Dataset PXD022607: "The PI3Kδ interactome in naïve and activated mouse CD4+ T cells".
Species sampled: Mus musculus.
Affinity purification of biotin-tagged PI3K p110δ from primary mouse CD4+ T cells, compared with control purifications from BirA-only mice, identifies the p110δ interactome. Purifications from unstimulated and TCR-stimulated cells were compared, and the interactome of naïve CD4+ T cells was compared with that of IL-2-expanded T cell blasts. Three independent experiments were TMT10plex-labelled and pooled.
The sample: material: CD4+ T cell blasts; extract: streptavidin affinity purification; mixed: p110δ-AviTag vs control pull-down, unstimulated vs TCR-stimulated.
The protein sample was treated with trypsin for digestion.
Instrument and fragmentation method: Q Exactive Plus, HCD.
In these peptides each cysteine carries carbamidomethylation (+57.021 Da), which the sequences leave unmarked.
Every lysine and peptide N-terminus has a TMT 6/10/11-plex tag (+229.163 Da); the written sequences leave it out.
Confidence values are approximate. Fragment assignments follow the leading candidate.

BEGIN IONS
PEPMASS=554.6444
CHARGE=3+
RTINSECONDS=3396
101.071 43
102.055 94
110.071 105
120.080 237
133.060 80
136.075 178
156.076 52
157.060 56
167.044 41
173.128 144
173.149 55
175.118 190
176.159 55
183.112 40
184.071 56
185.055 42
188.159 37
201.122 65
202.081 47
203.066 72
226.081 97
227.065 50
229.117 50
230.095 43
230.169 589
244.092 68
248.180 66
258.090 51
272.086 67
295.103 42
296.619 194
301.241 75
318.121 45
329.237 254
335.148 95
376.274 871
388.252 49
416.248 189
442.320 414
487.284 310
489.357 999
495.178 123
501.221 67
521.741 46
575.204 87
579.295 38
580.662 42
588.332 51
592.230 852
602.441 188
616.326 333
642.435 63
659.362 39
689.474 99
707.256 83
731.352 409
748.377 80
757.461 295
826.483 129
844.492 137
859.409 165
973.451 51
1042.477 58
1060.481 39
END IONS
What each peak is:
m/z 376.274: y1
m/z 489.357: y2
m/z 602.441: y3
m/z 689.474: y4
m/z 416.248: b1
m/z 487.284: b2
m/z 616.326: b3
m/z 731.352: b4
m/z 859.409: b5
m/z 973.451: b6
m/z 1060.481: b7
m/z 1042.477: b7-H2O
m/z 388.252: a1
m/z 101.071: imm(Q)
m/z 102.055: imm(E)
m/z 230.169: tag ion
Best hit: WAEDQNSLLK
Assignment confidence: 99%
Chemical formula: C69[13C]8H122N16[15N]2O22
Precursor error: -4.6 ppm
Matched intensity: 46%